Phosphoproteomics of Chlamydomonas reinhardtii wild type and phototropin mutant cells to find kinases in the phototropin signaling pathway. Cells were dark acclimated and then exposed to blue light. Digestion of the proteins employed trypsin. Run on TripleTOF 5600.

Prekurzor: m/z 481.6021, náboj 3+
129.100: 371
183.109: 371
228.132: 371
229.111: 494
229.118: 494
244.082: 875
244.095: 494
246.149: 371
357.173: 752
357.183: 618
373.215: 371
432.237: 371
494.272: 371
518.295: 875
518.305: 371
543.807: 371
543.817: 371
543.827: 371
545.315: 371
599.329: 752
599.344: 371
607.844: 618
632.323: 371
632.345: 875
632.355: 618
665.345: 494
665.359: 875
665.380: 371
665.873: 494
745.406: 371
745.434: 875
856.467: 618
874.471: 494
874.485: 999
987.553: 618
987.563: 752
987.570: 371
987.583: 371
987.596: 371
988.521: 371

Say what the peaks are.
y5 (518.295); y6 (632.345); y12++ (665.359); y7 (745.434); b3 (357.173); y11-NH3++ (599.329); y11++ (607.844); y8-H2O (856.467); y9 (987.553); b2 (229.118); internal-DQ (244.095); y8 (874.471); y7++ (373.215); y9++ (494.272); y10++ (543.807)

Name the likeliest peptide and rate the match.
LDQVIELNGGKEK
Match confidence: near certain

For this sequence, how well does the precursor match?
Since the calculated m/z is 481.5998, the error works out to +4.7 ppm.

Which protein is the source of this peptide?
Uncharacterized protein (CHLRE_01g002500v5, A0A2K3E4T1), residues 123 to 135; the same sequence is also encoded elsewhere (other genes: 1).

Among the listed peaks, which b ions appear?
b2 and b3.